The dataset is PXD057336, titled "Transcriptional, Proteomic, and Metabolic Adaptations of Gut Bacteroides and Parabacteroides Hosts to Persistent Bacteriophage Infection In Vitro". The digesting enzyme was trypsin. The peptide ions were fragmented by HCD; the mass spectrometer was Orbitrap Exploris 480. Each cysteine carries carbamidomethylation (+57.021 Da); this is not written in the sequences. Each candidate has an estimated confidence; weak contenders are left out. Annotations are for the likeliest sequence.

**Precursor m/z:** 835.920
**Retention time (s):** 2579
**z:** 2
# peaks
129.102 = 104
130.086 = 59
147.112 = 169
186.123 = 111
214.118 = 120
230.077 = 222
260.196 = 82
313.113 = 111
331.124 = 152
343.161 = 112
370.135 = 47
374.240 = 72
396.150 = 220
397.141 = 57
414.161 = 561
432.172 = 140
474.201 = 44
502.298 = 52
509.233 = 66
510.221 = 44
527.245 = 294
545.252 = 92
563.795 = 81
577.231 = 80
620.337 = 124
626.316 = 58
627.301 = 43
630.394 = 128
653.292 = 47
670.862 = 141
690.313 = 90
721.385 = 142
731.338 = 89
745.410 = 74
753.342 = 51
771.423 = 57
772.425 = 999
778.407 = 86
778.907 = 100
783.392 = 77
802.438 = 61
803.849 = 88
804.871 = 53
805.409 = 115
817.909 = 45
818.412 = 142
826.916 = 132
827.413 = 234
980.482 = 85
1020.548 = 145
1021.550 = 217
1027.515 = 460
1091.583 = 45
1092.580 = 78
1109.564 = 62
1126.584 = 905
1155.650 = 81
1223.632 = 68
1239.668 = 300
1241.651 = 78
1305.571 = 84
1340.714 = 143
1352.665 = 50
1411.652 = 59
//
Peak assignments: 147.11 [y1+] | 260.20 [y2+] | 374.24 [y3+] | 502.30 [y4+] | 630.39 [y5+] | 802.44 [y7+] | 1027.52 [y10+] | 1126.58 [y11+] | 563.80 [y11++] | 1239.67 [y12+] | 620.34 [y12++] | 1340.71 [y13+] | 670.86 [y13++] | 721.39 [y14++] | 778.41 [y15++] | 230.08 [b2+] | 331.12 [b3+] | 432.17 [b4+] | 545.25 [b5+] | 1411.65 [b14+] | 129.10 [y1-H2O+] | 130.09 [y1-NH3+] | 1109.56 [y11-NH3+] | 313.11 [b3-H2O+] | 414.16 [b4-H2O+] | 527.25 [b5-H2O+] | 626.32 [b6-H2O+] | 627.30 [b6-NH3+] | 826.92 [precursor-H2O++] | 827.41 [precursor-NH3++] | 778.91 [y15++ iso1]
Candidates, best first: {"DNTTIVN[Ammonia-loss]GAGDKQNIK": 0.70}
Observed mass: 1669.825 Da